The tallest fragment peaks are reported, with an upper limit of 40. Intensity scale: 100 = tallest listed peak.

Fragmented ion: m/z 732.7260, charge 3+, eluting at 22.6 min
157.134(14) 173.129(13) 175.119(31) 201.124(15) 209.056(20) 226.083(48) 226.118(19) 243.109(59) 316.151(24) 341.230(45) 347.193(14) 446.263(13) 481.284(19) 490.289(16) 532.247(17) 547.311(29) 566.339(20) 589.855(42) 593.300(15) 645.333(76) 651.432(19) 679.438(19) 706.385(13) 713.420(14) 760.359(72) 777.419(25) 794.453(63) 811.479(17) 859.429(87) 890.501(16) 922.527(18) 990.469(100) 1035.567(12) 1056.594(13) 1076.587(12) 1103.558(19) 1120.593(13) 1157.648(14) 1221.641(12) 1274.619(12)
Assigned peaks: {"y8": 990.469, "y7": 859.429, "y5": 645.333, "y6": 760.359, "b7": 794.453, "b3": 341.230, "y1": 175.119, "b10^2": 547.311, "b5": 566.339, "y9": 1103.558, "b9-H2O^2": 481.284, "int PQ": 226.118, "y4": 532.247, "b9^2": 490.289, "a2": 157.134, "y11": 1274.619, "b10-NH3": 1076.587}
Sequence: ALRPQIDKGNIMVDLNNER
Assignment confidence: 99%
Not ruled out: none
Formula: C92H158N30O30S
Theoretical neutral mass: 2195.1481 Da
Precursor error: +3.7 ppm
Matched intensity: 58%
Bonds covered: 12 of 18
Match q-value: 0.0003
Neutral mass: 2195.156 Da
Probably co-isolated: NQTTELALM(ox)VAEK [z=2] - b2 243.109, y3 347.193, y4 446.263, y5 593.300, y6 706.385, y7 777.419, y8 890.501, y10 1120.593, y11 1221.641

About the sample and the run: Derived from Nitrospira moscoviensis. Sample conditions: strain: M-1; genome: NZ_CP011801.1; material: cells; medium: NOB mineral salts medium with nitrite; setting: membrane bioreactor, steady state; extract: membrane protein fraction (DDM solubilised). Protein digestion was performed with trypsin. Note that the instrument was Q Exactive.